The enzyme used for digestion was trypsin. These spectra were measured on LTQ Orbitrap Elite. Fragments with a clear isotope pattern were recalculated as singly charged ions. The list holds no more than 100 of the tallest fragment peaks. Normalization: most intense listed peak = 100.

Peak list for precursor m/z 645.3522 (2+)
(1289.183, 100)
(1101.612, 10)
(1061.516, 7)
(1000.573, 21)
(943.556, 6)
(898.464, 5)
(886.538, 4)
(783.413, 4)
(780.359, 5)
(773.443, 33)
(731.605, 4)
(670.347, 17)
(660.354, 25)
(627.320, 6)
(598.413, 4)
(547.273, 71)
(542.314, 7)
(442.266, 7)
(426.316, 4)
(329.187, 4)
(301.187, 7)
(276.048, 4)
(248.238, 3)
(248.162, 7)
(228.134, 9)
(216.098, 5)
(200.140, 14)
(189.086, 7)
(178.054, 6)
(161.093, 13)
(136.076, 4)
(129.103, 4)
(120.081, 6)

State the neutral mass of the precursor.
The value is 1288.690 Da, the product of (m/z − 1.00728) and 2.

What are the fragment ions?
| m/z | ion |
|---|---|
| 248.162 | y2 |
| 547.273 | y5 |
| 660.354 | y6 |
| 773.443 | y7 |
| 886.538 | y8 |
| 943.556 | y9 |
| 1000.573 | y10 |
| 1101.612 | y11 |
| 189.086 | b2 |
| 129.103 | y1-H2O |
| 542.314 | y11-H2O++ |
| 161.093 | a2 |
| 216.098 | int TGG |
| 228.134 | int GGL |

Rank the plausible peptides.
TSTGGLLLPSDTK (near certain)

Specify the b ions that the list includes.
b2.

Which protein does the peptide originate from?
X-ray repair cross-complementing protein 6 (XRCC6, P12956), residues 305 to 317.

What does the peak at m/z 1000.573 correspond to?
The peak at m/z 1000.573 is the ion y10, which here means the last 10 residues (GGLLLPSDTK), charge 1+.

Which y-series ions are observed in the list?
y2, y5, y6, y7, y8, y9, y10 and y11.